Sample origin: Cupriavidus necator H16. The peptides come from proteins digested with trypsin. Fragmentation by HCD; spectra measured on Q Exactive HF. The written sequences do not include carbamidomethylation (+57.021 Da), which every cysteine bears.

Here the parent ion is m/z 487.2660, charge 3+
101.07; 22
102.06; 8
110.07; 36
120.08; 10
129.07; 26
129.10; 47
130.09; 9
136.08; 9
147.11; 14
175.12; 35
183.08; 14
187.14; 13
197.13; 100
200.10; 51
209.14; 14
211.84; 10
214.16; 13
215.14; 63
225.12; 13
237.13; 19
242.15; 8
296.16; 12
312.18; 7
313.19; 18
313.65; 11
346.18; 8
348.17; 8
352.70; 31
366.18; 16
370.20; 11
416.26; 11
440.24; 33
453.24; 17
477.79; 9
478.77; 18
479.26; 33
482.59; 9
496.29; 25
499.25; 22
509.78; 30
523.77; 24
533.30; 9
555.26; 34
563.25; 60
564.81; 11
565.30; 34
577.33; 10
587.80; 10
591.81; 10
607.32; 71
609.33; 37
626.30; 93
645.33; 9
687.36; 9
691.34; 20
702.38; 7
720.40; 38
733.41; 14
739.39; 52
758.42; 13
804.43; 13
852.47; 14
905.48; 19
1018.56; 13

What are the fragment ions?
101.07 → Q immonium
102.06 → a1
129.10 → y1-H2O
130.09 → y1-NH3
147.11 → y1
215.14 → a2
225.12 → b2-H2O
296.16 → b3-H2O
313.19 → int IAQ
346.18 → y6++
453.24 → y8++
477.79 → y9-CH4SO++
499.25 → y5-CH4SO
509.78 → y9++
563.25 → y5
564.81 → y10-H2O++
565.30 → y10-NH3++
577.33 → y11-CH4SO++
609.33 → y11++
691.34 → y6
804.43 → y7
905.48 → y8
1018.56 → y9

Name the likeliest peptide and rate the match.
{"EIAQLTIKPGM(+15.99)DK": "95%"}
Looks chimeric with: HVEIQILADQHR [z=3] - y1 175.12, b2 237.13, y2 312.18, b3 366.18, y3 440.24, b4 479.26, y4 555.26, b5 607.32, y5 626.30, b6 720.40, y6 739.39, y7 852.47